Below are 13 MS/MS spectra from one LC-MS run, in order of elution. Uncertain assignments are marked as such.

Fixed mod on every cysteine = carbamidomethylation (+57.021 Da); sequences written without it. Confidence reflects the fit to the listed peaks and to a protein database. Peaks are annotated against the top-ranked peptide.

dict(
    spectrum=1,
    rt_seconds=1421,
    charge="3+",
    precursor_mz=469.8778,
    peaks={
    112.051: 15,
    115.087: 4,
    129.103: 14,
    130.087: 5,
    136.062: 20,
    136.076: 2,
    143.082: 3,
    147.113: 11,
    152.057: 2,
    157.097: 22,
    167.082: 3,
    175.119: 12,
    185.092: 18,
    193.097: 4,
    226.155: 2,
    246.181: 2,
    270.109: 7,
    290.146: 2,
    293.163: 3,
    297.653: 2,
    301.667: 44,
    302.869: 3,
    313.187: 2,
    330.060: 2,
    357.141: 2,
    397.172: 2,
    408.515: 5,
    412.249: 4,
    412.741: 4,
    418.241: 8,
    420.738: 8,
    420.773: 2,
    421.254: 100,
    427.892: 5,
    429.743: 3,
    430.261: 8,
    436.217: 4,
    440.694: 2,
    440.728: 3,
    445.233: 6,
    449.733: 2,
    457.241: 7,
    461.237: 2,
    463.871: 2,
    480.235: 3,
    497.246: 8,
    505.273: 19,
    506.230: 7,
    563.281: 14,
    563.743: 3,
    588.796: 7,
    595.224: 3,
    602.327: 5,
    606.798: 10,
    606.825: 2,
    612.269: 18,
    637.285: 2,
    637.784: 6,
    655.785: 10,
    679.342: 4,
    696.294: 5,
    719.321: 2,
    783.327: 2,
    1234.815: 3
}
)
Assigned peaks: {"y1-H2O": 129.10, "y1-NH3": 130.09, "y1": 147.11, "a2": 157.10, "b2-H2O": 167.08, "b2": 185.09, "y2": 246.18, "b4": 397.17, "y10+++": 408.52, "b8-H3PO4++": 440.69, "y8-H3PO4++": 457.24, "prec-H2O+++": 463.87, "y8++": 506.23, "y10-H3PO4++": 563.28, "y9++": 563.74, "y11-H3PO4++": 606.80, "y10++": 612.27, "y11++": 655.79}
Matches:
1. PSPDERES(ph)PSVK | 99%

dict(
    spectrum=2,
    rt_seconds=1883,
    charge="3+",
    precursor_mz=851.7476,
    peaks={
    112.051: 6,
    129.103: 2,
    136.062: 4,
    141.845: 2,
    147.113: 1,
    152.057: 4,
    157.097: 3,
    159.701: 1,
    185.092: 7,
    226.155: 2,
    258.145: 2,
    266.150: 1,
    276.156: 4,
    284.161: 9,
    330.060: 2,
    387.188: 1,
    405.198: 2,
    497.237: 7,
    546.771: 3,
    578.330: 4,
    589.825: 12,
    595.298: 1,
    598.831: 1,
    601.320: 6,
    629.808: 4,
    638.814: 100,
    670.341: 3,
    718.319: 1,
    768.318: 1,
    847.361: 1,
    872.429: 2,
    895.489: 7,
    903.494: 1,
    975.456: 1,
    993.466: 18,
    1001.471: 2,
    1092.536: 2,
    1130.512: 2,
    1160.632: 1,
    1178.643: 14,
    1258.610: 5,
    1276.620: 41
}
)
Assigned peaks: no assignments
Matches: no reliable match

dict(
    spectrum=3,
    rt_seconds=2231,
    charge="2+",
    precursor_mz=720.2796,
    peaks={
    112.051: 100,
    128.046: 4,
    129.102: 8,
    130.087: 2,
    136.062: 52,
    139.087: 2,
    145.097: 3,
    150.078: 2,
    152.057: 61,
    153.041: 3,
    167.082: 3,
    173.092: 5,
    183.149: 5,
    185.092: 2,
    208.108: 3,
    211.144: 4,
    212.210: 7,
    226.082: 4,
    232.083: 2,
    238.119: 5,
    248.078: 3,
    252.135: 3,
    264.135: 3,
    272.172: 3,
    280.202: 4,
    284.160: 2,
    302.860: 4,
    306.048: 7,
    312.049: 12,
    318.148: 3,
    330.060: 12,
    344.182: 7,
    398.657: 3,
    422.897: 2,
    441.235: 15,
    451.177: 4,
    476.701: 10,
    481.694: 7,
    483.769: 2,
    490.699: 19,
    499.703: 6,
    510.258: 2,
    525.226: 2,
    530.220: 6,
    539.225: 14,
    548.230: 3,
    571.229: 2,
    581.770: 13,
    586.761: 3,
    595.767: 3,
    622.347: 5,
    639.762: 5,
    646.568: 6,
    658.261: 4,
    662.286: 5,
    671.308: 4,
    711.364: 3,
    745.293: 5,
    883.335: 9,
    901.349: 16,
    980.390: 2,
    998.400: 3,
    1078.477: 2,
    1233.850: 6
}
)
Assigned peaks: {"a2": 145.10, "b2": 173.09, "y3": 344.18, "y4": 441.24, "b9-H3PO4++": 451.18, "b10-H3PO4++": 499.70, "y5-H3PO4": 510.26, "b11-H3PO4++": 548.23, "b5": 571.23, "b6": 658.26, "b7": 745.29, "b9-H3PO4": 901.35, "b10-H3PO4": 998.40}
Matches:
1. TATCHSSSS(ph)PPID | 75%
2. TATCHSSS(ph)SPPID | 15%
The peaks do not settle the modification site.

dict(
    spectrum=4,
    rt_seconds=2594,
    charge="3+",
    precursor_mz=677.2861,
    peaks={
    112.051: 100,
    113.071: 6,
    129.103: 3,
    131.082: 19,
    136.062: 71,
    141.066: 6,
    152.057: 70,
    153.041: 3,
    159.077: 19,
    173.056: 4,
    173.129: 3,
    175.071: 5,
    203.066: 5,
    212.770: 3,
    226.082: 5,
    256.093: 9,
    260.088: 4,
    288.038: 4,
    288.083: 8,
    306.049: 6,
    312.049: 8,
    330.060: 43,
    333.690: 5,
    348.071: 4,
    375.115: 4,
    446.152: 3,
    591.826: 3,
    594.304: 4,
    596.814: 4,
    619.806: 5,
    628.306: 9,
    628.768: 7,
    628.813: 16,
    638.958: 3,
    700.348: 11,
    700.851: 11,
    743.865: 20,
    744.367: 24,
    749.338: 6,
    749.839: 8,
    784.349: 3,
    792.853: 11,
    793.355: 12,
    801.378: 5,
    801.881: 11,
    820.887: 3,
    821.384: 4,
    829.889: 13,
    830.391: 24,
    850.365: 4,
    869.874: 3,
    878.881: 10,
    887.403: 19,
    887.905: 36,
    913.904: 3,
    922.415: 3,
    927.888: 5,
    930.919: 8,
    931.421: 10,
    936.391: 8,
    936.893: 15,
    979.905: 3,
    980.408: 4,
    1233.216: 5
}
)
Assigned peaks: {"y1-H2O": 129.10, "a2": 131.08, "b2-H2O": 141.07, "b2": 159.08, "b3-H2O": 256.09, "int(SDG)": 260.09, "int(DGD)": 288.08, "int(SDGD)": 375.12, "b5": 446.15, "y12-H3PO4++": 700.35, "y12-H3PO4++ M+1": 700.85, "y13-H3PO4++": 743.87, "y13-H3PO4++ M+1": 744.37, "y12++": 749.34, "y12++ M+1": 749.84, "y13++": 792.85, "y13++ M+1": 793.36, "y14-H3PO4++": 801.38, "y15-H3PO4++": 829.89, "y15-H3PO4++ M+1": 830.39, "y14++": 850.37, "y15-H2O++": 869.87, "y15++": 878.88, "y16-H3PO4++": 887.40, "y16-H3PO4++ M+1": 887.91, "y17-H3PO4++": 930.92, "y17-H3PO4++ M+1": 931.42, "y16++": 936.39, "y16++ M+1": 936.89, "y17++": 979.91, "y17++ M+1": 980.41}
Matches:
1. ASDGDSGTCSPLRHS(ph)FQK | 60%
2. ASDGDSGTCS(ph)PLRHSFQK | 25%
The peaks do not settle the modification site.

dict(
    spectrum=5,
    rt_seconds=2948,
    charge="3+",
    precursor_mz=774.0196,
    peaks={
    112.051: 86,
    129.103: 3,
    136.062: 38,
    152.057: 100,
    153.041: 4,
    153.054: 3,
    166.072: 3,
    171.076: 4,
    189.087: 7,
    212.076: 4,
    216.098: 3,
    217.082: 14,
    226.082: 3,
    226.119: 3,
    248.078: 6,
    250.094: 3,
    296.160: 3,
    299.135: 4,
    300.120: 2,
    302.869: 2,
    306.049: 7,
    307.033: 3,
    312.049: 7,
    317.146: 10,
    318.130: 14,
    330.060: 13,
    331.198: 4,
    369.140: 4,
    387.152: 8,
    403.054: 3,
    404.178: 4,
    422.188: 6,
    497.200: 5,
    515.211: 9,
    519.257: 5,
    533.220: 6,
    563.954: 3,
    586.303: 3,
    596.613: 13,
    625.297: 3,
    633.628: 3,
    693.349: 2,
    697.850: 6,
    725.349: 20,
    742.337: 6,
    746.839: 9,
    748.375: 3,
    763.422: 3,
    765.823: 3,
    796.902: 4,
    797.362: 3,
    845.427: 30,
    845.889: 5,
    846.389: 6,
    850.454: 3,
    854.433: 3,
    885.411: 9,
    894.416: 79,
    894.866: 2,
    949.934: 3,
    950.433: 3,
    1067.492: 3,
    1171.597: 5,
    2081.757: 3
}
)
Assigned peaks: {"a2": 189.09, "b2": 217.08, "int(PPT)": 296.16, "int(TSQ-H2O)": 299.14, "b3-H2O": 300.12, "int(TSQ)": 317.15, "b3": 318.13, "b4-H2O": 387.15, "b5-H2O": 515.21, "b5": 533.22, "y11++": 586.30, "y14-H3PO4++": 697.85, "y14++": 746.84, "y15-H3PO4++": 748.38, "y7": 763.42, "y16-H3PO4++": 796.90, "y15++": 797.36, "y17-H3PO4++": 845.43, "y16++": 845.89, "y16++ M+1": 846.39, "y8": 850.45, "y17-H2O++": 885.41, "y17++": 894.42, "y18-NH3++": 949.93, "y18-NH3++ M+1": 950.43, "y11": 1171.60}
Matches:
1. SETSQPPTPGS(ph)PSHSPLHSGPR | 90%

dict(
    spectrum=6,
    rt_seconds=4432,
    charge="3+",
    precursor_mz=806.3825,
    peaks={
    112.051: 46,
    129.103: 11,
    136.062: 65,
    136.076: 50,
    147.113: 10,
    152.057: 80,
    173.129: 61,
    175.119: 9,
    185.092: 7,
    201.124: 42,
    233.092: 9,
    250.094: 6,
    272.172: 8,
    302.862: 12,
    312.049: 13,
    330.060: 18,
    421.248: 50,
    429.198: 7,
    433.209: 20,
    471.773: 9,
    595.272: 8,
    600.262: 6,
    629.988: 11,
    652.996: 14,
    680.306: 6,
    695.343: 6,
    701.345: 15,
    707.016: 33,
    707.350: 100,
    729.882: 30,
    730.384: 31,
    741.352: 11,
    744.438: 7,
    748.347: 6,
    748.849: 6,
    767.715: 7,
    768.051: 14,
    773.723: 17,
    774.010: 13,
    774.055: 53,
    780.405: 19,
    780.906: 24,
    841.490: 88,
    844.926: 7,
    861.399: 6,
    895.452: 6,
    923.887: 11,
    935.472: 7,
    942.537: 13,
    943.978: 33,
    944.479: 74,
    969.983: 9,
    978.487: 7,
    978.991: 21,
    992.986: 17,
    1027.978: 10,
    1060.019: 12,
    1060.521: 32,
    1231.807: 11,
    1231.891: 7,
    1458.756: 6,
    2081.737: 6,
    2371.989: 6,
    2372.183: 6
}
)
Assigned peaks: {"y1-H2O": 129.10, "immonium Y": 136.08, "y1": 147.11, "a2": 173.13, "b2": 201.12, "y8++": 421.25, "int(PTET)": 429.20, "b4-H3PO4": 433.21, "y9++": 471.77, "y15++": 729.88, "y15++ M+1": 730.38, "y7": 744.44, "prec-H3PO4+++": 773.72, "y16++": 780.41, "y16++ M+1": 780.91, "y8": 841.49, "y17++": 844.93, "b8-H3PO4": 861.40, "y18++": 895.45, "y19-NH3++": 935.47, "y9": 942.54, "y19++": 943.98, "y20-H3PO4++": 978.49, "y21-H3PO4++": 1060.02, "y15": 1458.76}
Matches:
1. SLYS(ph)PTETPSGSSTTPSSGRPLK | 99%

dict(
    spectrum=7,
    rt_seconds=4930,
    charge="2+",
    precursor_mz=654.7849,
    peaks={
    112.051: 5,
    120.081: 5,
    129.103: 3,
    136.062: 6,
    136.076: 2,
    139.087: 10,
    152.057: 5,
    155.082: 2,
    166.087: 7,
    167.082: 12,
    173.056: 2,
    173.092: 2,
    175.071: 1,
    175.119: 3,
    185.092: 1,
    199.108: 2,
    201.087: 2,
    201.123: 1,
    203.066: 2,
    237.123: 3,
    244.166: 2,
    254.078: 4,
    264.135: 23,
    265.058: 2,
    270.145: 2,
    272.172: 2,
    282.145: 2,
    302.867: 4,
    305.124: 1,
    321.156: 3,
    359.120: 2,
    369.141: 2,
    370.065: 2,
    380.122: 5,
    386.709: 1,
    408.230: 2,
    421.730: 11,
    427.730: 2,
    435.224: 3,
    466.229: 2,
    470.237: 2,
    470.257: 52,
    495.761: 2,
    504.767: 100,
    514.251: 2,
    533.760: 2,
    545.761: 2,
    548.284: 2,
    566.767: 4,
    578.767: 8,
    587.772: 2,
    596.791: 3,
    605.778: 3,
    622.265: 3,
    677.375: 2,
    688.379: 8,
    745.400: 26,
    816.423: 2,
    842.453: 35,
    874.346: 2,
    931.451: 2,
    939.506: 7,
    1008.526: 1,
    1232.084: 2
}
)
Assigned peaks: {"immonium F": 120.08, "int(PG)": 155.08, "y1": 166.09, "int(TA)": 173.09, "a2": 175.07, "int(PT)": 199.11, "b2": 203.07, "y2": 237.12, "int(S(ph)P)": 265.06, "int(PTA)": 270.15, "b4-H3PO4": 369.14, "b3": 370.07, "y8++": 421.73, "y4": 435.22, "y9++": 470.26, "y10-H3PO4++": 504.77, "y11-H3PO4++": 548.28, "y6": 688.38, "y7": 745.40, "y8": 842.45, "b8": 874.35, "y9": 939.51, "y10-H3PO4": 1008.53}
Matches:
1. DSS(ph)PPGPRPTAF | 99%

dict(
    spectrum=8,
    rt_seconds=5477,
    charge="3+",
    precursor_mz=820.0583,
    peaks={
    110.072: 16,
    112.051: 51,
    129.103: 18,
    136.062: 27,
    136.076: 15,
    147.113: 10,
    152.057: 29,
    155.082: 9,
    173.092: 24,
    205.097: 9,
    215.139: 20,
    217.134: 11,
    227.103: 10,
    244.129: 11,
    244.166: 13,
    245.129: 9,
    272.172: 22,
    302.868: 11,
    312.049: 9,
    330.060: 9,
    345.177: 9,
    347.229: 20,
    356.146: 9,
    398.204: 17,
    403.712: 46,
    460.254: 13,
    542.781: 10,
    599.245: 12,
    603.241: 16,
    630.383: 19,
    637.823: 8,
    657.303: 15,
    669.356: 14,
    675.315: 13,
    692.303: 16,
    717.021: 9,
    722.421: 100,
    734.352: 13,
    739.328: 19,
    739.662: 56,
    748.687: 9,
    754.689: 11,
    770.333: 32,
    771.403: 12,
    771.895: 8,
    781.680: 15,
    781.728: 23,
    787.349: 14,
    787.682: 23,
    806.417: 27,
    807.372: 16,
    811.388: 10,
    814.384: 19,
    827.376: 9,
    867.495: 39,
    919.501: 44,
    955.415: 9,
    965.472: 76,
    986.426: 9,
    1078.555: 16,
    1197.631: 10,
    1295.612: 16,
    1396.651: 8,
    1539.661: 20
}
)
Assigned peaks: {"immonium H": 110.07, "y1-H2O": 129.10, "y1": 147.11, "b2": 155.08, "y2": 244.17, "int(PEE)": 356.15, "b8++": 403.71, "b9++": 460.25, "y5": 599.25, "b12++": 637.82, "b7": 669.36, "y13++": 770.33, "b8": 806.42, "prec-NH3+++": 814.38, "b9": 919.50, "y8": 955.42, "b18-NH3++": 965.47, "y13": 1539.66}
Matches:
1. PGSSQLVHIPEETQENISTS(ph)PK | 55%
2. PGSSQLVHIPEETQENIS(ph)TSPK | 25%
3. PGSSQLVHIPEETQENIST(ph)SPK | 5%
The peaks do not settle the modification site.

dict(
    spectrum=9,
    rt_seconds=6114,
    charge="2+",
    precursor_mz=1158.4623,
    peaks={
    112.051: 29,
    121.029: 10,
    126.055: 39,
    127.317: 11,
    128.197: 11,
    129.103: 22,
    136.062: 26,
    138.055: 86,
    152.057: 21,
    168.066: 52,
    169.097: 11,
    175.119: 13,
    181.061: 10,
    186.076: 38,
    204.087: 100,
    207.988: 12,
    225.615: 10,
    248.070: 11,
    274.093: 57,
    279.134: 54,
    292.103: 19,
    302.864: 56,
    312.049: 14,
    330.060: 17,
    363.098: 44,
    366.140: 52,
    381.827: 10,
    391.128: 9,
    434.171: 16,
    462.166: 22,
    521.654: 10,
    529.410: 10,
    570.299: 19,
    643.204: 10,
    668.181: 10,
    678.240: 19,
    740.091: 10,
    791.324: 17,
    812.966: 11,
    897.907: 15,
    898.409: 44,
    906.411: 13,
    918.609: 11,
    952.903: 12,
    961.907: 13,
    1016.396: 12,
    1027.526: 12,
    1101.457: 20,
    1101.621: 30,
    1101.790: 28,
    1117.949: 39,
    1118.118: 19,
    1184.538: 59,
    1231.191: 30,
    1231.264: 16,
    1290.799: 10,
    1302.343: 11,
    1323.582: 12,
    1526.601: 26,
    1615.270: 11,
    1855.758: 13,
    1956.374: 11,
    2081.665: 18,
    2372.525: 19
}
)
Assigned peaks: {"b2": 248.07, "y2": 279.13, "b3": 363.10, "a4": 434.17, "b4": 462.17, "b6": 678.24, "b7": 791.32, "y10": 1184.54}
Matches:
1. CSDVSELSSS(ph)PPGPYHQEPY | 55%
2. CSDVSELS(ph)SSPPGPYHQEPY | 20%
3. CSDVSELSS(ph)SPPGPYHQEPY | 10%
The peaks do not settle the modification site.

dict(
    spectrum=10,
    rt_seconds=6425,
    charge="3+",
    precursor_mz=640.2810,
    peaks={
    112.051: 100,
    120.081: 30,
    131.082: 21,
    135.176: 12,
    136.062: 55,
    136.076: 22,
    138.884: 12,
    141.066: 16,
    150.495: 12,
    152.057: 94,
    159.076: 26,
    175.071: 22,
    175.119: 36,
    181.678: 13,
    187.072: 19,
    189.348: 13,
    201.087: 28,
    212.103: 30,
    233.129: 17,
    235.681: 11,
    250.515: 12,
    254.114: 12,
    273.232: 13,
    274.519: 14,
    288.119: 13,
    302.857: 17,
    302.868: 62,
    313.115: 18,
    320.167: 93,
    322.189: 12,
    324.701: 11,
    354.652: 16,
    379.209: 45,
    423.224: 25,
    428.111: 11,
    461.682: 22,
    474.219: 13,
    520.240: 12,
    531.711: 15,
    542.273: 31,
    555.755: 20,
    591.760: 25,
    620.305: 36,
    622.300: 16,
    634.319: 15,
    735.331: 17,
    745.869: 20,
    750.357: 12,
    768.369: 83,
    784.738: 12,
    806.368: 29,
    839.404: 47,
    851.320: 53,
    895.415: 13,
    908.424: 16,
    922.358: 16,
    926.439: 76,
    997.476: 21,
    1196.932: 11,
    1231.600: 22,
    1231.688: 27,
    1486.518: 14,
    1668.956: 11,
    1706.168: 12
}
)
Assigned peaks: {"immonium F": 120.08, "immonium Y": 136.08, "b2": 175.07, "y1": 175.12, "int(SAE)": 288.12, "y5++": 320.17, "y2": 322.19, "y3": 379.21, "int(PPID)": 423.22, "y4": 542.27, "y5-NH3": 622.30, "y14++": 745.87, "y6-H2O": 750.36, "y6": 768.37, "y7": 839.40, "b8": 851.32, "b10-H3PO4": 895.42, "y8-H2O": 908.42, "b9": 922.36, "y8": 926.44, "y9": 997.48}
Matches:
1. SSSS(ph)PPIDAASAEPYGFR | 80%
2. SSS(ph)SPPIDAASAEPYGFR | 15%
The peaks do not settle the modification site.

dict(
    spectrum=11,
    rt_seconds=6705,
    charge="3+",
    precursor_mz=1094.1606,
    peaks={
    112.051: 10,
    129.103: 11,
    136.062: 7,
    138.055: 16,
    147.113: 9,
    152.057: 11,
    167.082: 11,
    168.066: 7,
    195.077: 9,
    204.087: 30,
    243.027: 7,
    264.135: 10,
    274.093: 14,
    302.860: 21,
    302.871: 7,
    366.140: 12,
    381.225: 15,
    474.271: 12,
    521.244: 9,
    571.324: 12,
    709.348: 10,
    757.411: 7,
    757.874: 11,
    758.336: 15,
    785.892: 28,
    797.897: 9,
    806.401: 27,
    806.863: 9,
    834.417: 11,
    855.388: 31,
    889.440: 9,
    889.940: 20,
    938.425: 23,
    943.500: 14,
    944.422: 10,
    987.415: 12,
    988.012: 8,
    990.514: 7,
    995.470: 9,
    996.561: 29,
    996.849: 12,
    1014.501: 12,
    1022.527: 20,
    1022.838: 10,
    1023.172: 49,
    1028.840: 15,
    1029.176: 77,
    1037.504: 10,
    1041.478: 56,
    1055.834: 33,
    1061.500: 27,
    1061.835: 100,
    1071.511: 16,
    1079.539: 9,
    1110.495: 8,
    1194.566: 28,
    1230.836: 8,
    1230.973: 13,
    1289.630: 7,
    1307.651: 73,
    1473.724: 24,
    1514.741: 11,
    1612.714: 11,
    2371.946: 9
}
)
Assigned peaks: {"y1-H2O": 129.10, "y1": 147.11, "y3": 381.23, "y9++": 521.24, "y13-H3PO4++": 709.35, "y14-H3PO4++": 757.87, "y13++": 758.34, "b14-H3PO4++": 785.89, "y15-H3PO4++": 806.40, "y14++": 806.86, "b15-H3PO4++": 834.42, "y15++": 855.39, "y17-H3PO4++": 938.43, "y9-H3PO4": 943.50, "y8": 944.42, "y17++": 987.42, "b18-H3PO4++": 988.01, "y9": 1041.48, "prec-H3PO4+++": 1061.50, "b19-H3PO4++": 1071.51, "b9": 1079.54, "y10-H3PO4": 1110.50, "b10": 1194.57, "b11-H2O": 1289.63, "b11": 1307.65, "b13-H3PO4": 1473.72, "y14-H3PO4": 1514.74, "y14": 1612.71}
Matches:
1. VKEVHDELEDLPS(ph)PPPPLS(ph)PPPTTS(ph)PHK | 75%
2. VKEVHDELEDLPS(ph)PPPPLS(ph)PPPT(ph)TSPHK | 5%
3. VKEVHDELEDLPS(ph)PPPPLS(ph)PPPTT(ph)SPHK | 5%
The peaks do not settle the modification site.

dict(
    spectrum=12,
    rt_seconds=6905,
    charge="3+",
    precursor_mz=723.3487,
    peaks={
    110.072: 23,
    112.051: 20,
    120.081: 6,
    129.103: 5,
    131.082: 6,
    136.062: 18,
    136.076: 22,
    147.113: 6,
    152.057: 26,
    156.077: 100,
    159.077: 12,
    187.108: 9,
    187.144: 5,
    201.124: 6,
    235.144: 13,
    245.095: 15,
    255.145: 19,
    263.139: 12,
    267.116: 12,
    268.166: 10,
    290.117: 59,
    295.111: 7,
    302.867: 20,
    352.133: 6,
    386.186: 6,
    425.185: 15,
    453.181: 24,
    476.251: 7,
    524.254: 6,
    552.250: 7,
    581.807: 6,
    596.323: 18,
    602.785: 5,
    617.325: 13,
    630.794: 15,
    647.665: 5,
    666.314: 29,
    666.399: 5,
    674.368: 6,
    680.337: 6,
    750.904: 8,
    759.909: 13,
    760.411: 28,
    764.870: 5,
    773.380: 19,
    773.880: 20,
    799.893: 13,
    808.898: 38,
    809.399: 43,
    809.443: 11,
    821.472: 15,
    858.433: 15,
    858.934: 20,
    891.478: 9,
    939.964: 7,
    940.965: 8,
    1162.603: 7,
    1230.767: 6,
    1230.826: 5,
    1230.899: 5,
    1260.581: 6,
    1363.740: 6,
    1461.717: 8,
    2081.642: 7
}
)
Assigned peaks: {"immonium H": 110.07, "a2": 131.08, "immonium Y": 136.08, "y1": 156.08, "b2": 159.08, "int(YV-CO)": 235.14, "y2": 255.15, "int(YV)": 263.14, "int(MY-CO)": 267.12, "b3": 290.12, "int(MY)": 295.11, "int(GMY)": 352.13, "y3": 386.19, "a4": 425.19, "b4": 453.18, "a5": 524.25, "b5": 552.25, "y11-H3PO4++": 581.81, "y5": 596.32, "y12-H3PO4++": 617.33, "y11++": 630.79, "y12++": 666.31, "int(PKPLMV)": 666.40, "y15-H3PO4++": 759.91, "y14-NH3++": 764.87, "y14++": 773.38, "y14++ M+1": 773.88, "y15-H2O++": 799.89, "y15++": 808.90, "y15++ M+1": 809.40, "y16-H3PO4++": 809.44, "y7": 821.47, "y16++": 858.43, "y16++ M+1": 858.93, "y17++": 939.96, "y11-H3PO4": 1162.60, "y11": 1260.58}
Matches:
1. TGMYVATLAGSQS(ph)PKPLMVH | 85%
2. TGMYVATLAGS(ph)QSPKPLMVH | 10%
The peaks do not settle the modification site.

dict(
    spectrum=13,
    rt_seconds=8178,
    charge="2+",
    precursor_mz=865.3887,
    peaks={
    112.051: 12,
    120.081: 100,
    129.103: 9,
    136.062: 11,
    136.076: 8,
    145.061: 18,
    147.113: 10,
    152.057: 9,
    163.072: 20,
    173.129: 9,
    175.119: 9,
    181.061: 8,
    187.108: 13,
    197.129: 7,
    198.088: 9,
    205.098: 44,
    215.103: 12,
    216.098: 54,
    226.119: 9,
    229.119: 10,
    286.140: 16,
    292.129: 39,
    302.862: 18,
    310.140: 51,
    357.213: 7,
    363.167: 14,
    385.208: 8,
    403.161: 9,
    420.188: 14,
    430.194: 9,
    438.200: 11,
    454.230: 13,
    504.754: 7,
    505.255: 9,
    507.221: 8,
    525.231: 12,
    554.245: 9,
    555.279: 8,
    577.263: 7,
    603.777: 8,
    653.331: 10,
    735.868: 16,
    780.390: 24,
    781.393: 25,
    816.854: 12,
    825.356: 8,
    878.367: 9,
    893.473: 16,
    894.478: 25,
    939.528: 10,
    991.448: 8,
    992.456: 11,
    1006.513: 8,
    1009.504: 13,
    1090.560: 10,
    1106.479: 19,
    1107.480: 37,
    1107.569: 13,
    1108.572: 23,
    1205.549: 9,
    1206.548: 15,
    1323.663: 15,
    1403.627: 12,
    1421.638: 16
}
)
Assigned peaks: {"immonium F": 120.08, "y2-H2O": 145.06, "y2": 163.07, "int(VS)": 187.11, "int(SQ-H2O)": 198.09, "int(FG)": 205.10, "int(DV)": 215.10, "int(SQ)": 216.10, "int(ID)": 229.12, "b3": 286.14, "y3-H2O": 292.13, "y3": 310.14, "a4": 357.21, "int(SQF)": 363.17, "b4": 385.21, "y4-H2O": 420.19, "int(DVSQ)": 430.19, "y4": 438.20, "b5-H3PO4": 454.23, "y5-H2O": 507.22, "y5": 525.23, "int(PTQID)": 555.28, "b8-H3PO4": 780.39, "b8": 878.37, "b9-H3PO4": 893.47, "b9": 991.45, "b10": 1106.48, "b11-H3PO4": 1107.57, "b11": 1205.55}
Matches:
1. LGDVS(ph)PTQIDVSQFGS | 90%
2. LGDVSPT(ph)QIDVSQFGS | 5%
The peaks do not settle the modification site.

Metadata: Origin (species): Homo sapiens. Experimental condition: material: brain tissue, entorhinal cortex; clinical group: Alzheimer's disease (Braak stage III-IV); extract: Fe(III)-IMAC phosphopeptide enrichment. The protein sample was treated with trypsin for digestion. Tandem mass spectra were obtained on Q Exactive HF by means of HCD fragmentation.